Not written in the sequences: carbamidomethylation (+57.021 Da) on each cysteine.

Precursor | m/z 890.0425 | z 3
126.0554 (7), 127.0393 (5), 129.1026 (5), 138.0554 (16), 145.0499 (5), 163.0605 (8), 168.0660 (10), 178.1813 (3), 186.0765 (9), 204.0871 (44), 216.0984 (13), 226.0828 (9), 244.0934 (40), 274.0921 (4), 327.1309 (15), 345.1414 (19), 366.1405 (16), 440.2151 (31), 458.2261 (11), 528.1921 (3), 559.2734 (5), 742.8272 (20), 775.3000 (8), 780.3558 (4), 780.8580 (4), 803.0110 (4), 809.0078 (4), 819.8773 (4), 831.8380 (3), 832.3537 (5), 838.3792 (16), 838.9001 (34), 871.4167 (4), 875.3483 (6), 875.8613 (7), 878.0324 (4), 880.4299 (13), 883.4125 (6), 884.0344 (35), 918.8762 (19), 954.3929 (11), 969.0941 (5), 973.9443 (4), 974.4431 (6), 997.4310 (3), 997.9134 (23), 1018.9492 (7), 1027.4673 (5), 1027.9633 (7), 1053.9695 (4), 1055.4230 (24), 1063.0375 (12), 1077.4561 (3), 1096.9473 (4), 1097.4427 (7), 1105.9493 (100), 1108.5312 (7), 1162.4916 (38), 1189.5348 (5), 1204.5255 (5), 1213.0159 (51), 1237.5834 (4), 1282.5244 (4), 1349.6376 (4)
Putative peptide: NETITDSASSIANSHDENASDSSCR - very likely, 90%
Modifications: only the fixed ones; Formula: C101H162N34O49S; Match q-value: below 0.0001; Protein: FYVE, RhoGEF and PH domain-containing protein 4 (Fgd4, Q91ZT5); Organism: Mus musculus; Residues the ladder does not order: N1-E2, A12-R25
Fragment annotation:
126.0554 7 ?
127.0393 5 ?
129.1026 5 ?
138.0554 16 ?
145.0499 5 ?
163.0605 8 ?
168.0660 10 ?
178.1813 3 ?
186.0765 9 ?
204.0871 44 ?
216.0984 13 a2
226.0828 9 b2-H2O
244.0934 40 b2
274.0921 4 ?
327.1309 15 b3-H2O
345.1414 19 b3
366.1405 16 ?
440.2151 31 b4-H2O
458.2261 11 b4
528.1921 3 ?
559.2734 5 b5
742.8272 20 ?
775.3000 8 y14^2
780.3558 4 ?
780.8580 4 ?
803.0110 4 ?
809.0078 4 y23^3
819.8773 4 ?
831.8380 3 y15^2
832.3537 5 ?
838.3792 16 ?
838.9001 34 ?
871.4167 4 ?
875.3483 6 ?
875.8613 7 ?
878.0324 4 ?
880.4299 13 ?
883.4125 6 ?
884.0344 35 precursor-H2O^3
918.8762 19 y17^2
954.3929 11 y18^2
969.0941 5 ?
973.9443 4 ?
974.4431 6 ?
997.4310 3 ?
997.9134 23 y19^2
1018.9492 7 ?
1027.4673 5 ?
1027.9633 7 ?
1053.9695 4 ?
1055.4230 24 y20^2
1063.0375 12 ?
1077.4561 3 ?
1096.9473 4 y21-H2O^2
1097.4427 7 y21-NH3^2
1105.9493 100 y21^2
1108.5312 7 ?
1162.4916 38 y22^2
1189.5348 5 ?
1204.5255 5 ?
1213.0159 51 y23^2
1237.5834 4 ?
1282.5244 4 ?
1349.6376 4 ?

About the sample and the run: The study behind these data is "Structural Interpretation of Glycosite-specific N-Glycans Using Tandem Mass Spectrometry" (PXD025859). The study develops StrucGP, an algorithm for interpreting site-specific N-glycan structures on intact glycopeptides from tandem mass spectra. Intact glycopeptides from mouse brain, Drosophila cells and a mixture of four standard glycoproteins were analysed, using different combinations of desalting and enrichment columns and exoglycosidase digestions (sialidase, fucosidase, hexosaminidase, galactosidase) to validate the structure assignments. enzyme=trypsin. Instrument: Orbitrap Fusion Lumos (fragmentation by HCD).